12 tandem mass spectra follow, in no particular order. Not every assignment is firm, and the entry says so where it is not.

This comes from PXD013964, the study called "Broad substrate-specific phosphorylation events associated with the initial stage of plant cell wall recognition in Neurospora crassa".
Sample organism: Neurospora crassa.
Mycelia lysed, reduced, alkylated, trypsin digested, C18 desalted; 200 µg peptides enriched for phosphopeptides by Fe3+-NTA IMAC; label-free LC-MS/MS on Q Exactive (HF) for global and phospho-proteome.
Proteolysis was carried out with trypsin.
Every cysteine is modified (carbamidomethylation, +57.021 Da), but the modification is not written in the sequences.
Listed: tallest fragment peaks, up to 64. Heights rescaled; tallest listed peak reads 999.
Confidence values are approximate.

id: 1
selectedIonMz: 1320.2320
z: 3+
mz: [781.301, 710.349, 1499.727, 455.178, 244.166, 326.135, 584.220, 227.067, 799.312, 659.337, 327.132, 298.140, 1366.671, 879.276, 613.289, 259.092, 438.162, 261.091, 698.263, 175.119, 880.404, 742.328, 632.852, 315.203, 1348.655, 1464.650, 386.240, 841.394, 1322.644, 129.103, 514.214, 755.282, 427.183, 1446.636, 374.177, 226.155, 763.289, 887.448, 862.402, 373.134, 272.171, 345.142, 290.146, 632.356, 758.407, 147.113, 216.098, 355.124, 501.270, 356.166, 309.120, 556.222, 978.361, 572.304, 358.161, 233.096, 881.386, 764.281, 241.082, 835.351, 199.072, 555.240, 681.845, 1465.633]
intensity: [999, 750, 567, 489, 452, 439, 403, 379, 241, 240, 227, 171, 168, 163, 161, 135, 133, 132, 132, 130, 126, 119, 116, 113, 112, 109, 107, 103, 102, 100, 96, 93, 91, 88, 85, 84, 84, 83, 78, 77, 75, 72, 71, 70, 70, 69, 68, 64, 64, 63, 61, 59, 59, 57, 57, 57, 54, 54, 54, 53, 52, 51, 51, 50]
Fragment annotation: -
Ranked matches: unassigned

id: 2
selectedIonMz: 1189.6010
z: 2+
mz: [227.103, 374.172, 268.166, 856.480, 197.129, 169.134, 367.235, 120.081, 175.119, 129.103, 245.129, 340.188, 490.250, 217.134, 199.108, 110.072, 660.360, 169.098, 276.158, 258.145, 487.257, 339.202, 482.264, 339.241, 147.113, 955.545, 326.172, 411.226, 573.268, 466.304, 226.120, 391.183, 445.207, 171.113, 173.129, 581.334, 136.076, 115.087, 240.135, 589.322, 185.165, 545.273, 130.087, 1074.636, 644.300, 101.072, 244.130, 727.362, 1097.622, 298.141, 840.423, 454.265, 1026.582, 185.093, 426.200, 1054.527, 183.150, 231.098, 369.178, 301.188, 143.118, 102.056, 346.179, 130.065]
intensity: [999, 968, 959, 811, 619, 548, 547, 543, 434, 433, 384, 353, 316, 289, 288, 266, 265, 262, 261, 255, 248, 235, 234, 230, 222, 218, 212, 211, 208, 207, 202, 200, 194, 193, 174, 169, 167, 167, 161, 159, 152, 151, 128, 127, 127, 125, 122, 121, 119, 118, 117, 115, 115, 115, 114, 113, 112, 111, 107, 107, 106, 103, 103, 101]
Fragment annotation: -
Ranked matches: unknown

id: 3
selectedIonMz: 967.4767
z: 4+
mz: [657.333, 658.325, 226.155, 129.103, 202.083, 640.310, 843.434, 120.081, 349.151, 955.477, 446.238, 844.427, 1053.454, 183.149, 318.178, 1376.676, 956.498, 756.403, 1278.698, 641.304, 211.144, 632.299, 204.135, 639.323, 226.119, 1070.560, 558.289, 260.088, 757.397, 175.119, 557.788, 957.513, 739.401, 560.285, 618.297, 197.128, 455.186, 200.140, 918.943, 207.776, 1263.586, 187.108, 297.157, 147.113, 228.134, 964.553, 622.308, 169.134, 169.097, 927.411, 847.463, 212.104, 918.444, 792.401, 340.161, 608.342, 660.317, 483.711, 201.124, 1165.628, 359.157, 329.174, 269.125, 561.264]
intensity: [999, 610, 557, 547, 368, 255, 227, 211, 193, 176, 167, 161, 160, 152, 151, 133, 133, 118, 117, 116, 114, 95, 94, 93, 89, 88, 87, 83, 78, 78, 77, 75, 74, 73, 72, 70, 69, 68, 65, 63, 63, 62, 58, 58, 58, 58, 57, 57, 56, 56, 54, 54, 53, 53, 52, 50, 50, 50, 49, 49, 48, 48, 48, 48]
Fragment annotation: -
Ranked matches: no reliable match

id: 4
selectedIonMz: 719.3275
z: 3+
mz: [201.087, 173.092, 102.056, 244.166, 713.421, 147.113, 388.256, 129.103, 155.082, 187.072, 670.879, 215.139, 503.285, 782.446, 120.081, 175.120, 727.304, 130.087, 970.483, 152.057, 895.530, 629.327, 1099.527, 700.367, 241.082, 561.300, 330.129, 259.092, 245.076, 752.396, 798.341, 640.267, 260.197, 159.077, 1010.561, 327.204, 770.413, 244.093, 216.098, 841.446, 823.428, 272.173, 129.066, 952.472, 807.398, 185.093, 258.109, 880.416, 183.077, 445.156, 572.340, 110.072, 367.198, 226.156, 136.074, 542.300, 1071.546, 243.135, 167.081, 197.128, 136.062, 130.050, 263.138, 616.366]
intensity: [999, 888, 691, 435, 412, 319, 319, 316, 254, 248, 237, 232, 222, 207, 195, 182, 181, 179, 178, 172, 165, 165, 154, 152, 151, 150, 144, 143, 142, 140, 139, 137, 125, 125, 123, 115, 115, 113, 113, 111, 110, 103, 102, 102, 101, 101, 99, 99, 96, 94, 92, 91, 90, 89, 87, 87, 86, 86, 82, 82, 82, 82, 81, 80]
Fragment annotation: -
Ranked matches: no reliable match

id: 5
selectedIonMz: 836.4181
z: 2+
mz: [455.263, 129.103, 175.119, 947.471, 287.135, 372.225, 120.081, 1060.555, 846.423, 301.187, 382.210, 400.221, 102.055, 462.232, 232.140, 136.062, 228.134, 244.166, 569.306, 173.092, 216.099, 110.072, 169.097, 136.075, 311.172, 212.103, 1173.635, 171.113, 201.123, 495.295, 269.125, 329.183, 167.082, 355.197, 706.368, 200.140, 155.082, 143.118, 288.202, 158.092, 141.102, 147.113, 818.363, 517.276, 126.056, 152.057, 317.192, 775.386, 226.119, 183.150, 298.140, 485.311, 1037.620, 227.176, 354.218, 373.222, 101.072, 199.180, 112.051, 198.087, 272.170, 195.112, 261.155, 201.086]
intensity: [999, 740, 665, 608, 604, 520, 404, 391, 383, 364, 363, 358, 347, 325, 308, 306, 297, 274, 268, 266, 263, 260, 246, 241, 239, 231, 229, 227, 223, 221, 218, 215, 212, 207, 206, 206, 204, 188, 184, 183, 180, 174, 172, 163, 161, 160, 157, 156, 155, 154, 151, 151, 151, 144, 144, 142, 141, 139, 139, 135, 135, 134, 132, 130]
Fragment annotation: -
Ranked matches: no confident match

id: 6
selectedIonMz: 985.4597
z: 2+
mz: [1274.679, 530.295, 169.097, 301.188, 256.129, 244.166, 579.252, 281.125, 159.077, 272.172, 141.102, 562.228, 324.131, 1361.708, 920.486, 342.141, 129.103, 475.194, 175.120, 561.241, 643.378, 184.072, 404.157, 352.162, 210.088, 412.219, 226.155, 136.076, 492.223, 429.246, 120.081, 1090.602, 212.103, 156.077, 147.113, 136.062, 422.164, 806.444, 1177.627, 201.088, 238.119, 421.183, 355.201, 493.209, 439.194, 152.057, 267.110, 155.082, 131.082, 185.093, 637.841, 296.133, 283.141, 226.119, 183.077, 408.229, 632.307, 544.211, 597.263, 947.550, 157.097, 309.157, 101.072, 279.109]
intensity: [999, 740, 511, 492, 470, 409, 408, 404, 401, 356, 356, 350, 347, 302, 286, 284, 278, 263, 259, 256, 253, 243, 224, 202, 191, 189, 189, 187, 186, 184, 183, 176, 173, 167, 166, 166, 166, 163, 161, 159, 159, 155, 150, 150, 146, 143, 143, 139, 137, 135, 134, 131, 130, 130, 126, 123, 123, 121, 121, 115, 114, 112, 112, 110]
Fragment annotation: -
Ranked matches: none found

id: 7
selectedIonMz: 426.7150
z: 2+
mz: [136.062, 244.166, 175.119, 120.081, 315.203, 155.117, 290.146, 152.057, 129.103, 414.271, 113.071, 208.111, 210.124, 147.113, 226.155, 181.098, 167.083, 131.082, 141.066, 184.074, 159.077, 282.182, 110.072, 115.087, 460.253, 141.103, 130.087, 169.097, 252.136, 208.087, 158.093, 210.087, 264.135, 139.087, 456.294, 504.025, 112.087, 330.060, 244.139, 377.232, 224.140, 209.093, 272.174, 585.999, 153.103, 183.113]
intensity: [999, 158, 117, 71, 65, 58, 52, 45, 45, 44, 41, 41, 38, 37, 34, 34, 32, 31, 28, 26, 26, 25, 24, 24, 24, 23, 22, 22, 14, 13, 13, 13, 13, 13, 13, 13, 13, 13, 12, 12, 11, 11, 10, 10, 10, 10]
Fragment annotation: y1 +K = 147.113 | y2 +P = 244.166 | y3 +A = 315.203 | y4 +V = 414.271 | b2 +AS = 159.077 | y1-H2O = 129.103 | y1-NH3 = 130.087 | y2-H2O = 226.155 | b2-H2O = 141.066 | a2 = 131.082
Ranked matches: {"ASS(ph)IVAPK": 0.60, "AS(ph)SIVAPK": 0.20, "ASS(ph)VLAPK": 0.05}

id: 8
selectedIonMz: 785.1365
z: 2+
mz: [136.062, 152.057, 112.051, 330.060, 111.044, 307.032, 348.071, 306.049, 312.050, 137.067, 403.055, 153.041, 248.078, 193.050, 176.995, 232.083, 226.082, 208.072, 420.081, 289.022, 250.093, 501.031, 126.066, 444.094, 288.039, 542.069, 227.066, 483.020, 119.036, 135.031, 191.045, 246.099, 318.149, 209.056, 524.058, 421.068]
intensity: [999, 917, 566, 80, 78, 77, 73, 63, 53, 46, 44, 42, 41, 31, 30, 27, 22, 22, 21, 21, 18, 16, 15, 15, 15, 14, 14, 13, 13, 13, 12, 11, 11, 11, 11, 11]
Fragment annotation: -
Ranked matches: none found

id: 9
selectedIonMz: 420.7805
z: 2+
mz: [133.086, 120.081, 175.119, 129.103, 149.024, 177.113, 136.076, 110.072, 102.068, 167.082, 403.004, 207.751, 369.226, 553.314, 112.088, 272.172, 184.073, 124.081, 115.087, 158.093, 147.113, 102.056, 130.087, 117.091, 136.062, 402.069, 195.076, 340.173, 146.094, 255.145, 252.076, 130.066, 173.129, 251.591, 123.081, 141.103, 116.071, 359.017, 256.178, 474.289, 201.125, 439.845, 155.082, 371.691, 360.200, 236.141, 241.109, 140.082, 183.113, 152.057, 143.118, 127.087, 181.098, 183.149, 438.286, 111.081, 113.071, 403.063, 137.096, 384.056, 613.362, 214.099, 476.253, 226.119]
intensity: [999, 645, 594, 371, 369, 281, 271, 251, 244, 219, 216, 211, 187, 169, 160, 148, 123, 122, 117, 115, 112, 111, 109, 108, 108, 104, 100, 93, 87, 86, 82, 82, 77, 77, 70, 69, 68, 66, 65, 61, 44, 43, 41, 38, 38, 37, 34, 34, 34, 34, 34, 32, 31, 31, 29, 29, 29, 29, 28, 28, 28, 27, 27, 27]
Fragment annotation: -
Ranked matches: no reliable match

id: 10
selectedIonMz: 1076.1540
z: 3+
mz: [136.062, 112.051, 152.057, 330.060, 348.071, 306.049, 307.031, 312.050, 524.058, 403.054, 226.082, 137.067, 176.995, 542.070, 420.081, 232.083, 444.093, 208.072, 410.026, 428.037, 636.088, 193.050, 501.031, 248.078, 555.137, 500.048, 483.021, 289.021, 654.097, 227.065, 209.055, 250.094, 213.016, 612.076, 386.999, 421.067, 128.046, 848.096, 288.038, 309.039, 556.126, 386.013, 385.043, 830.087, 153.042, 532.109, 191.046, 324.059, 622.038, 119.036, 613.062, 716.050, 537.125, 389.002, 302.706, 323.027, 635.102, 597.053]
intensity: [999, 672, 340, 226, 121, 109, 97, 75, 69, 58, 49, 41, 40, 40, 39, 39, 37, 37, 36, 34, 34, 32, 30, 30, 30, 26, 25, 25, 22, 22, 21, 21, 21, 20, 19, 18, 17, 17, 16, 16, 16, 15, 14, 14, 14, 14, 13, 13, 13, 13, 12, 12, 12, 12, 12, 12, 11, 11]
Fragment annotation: -
Ranked matches: not identified

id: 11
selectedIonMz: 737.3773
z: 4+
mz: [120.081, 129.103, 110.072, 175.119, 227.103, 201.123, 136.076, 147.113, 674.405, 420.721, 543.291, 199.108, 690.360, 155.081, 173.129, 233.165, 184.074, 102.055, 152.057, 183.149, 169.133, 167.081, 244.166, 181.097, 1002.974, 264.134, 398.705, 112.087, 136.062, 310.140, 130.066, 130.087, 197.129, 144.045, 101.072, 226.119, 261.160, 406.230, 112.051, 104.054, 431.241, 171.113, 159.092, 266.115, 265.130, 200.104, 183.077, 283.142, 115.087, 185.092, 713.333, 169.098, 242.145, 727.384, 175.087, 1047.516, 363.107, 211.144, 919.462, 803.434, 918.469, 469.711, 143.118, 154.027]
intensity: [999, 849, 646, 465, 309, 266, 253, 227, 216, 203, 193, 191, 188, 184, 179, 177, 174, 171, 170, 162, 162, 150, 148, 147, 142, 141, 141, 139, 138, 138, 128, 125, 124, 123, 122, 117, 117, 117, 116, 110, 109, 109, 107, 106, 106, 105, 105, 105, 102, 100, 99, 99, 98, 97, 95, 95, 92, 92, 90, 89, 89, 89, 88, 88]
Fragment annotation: -
Ranked matches: no confident match

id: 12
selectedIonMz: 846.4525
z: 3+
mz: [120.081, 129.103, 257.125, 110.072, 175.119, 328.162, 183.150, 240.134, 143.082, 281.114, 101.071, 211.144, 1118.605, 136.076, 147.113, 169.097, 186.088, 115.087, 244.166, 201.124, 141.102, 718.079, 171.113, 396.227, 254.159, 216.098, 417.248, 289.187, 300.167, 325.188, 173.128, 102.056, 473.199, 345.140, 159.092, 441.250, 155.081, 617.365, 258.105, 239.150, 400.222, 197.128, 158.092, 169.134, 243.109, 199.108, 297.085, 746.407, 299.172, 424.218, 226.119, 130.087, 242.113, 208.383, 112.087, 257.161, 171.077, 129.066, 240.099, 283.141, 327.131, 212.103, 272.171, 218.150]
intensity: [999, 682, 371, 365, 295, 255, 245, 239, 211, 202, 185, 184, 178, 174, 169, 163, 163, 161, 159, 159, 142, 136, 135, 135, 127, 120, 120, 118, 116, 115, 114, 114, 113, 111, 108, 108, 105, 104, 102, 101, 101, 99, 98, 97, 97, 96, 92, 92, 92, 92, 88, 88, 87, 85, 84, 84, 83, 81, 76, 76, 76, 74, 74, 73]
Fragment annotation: -
Ranked matches: unidentified